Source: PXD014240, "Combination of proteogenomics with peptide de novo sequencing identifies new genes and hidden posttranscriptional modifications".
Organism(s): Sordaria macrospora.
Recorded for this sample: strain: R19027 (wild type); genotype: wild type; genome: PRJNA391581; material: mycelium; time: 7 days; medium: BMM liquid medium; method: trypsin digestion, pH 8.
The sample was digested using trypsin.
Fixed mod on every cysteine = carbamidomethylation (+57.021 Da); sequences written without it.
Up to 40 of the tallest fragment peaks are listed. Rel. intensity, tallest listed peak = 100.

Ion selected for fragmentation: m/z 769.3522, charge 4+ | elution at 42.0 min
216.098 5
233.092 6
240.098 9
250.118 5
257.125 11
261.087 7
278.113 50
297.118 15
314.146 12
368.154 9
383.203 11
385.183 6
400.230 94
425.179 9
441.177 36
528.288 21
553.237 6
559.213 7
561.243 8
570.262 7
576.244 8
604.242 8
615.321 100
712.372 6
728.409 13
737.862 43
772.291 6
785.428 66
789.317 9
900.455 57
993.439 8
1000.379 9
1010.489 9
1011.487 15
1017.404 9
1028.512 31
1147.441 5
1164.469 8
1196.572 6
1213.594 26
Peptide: YNYYGQNNFGQQQGAQGQQDGLSQPQR
Est. probability: 99%
Not ruled out: none close
Mods: none | Formula: C130H188N42O46 | Monoisotopic mass: 3073.3663 Da | Precursor mass error: +4.4 ppm | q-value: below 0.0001 | Source protein: RNA polymerase II degradation factor 1 (SMACR_00817, A0A8S9A1L1) | Organism: Sordaria macrospora | Neutral mass: 3073.380 Da
Annotated peaks:
- 400.230: y3
- 528.288: y4
- 615.321: y5
- 728.409: y6
- 785.428: y7
- 900.455: y8
- 1028.512: y9
- 1213.594: y11
- 278.113: b2
- 441.177: b3
- 604.242: b4
- 789.317: b6
- 1017.404: b8
- 1164.469: b9
- 383.203: y3-NH3
- 1011.487: y9-NH3
- 1196.572: y11-NH3
- 261.087: b2-NH3
- 772.291: b6-NH3
- 1000.379: b8-NH3
- 1147.441: b9-NH3
- 250.118: a2
- 576.244: a4
- 216.098: internal SQ
- 257.125: internal QQ
- 314.146: internal GQQ
- 385.183: internal QQQ